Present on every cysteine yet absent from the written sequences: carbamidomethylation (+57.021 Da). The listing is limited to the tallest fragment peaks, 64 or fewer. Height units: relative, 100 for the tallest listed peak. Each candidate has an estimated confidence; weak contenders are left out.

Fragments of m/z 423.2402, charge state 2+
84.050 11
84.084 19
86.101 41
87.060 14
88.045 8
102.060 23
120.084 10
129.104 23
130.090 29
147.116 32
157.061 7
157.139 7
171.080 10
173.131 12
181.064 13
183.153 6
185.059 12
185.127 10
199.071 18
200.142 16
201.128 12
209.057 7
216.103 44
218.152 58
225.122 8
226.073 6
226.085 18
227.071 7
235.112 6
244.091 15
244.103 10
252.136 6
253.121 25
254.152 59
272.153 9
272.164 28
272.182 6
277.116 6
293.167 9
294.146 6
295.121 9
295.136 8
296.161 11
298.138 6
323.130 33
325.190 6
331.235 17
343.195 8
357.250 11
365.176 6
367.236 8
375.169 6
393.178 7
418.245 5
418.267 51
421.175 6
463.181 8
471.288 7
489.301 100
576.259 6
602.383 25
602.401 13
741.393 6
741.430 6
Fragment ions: 147.116 -> y1+ +K; 218.152 -> y2+ +A; 331.235 -> y3+ +L; 418.267 -> y4+ +S; 489.301 -> y5+ +A; 602.383 -> y6+ +L; 244.091 -> b2+ +NE; 129.104 -> y1-H2O+; 471.288 -> y5-H2O+; 226.085 -> b2-H2O+
Proposed sequence: NELASLAK
Estimated confidence: firm, 99%
Other candidates: none in contention
Mods: none; Bond coverage: 6 of 7; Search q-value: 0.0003; Measured neutral mass: 844.466 Da; Residues the ladder does not order: N1-E2

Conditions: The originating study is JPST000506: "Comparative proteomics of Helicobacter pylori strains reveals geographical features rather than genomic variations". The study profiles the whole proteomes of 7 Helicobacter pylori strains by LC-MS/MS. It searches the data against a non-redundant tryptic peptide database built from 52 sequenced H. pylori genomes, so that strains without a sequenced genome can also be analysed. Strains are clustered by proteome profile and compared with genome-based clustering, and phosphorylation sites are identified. Sample conditions: organism: Helicobacter pylori. Enzyme used for proteolysis: trypsin.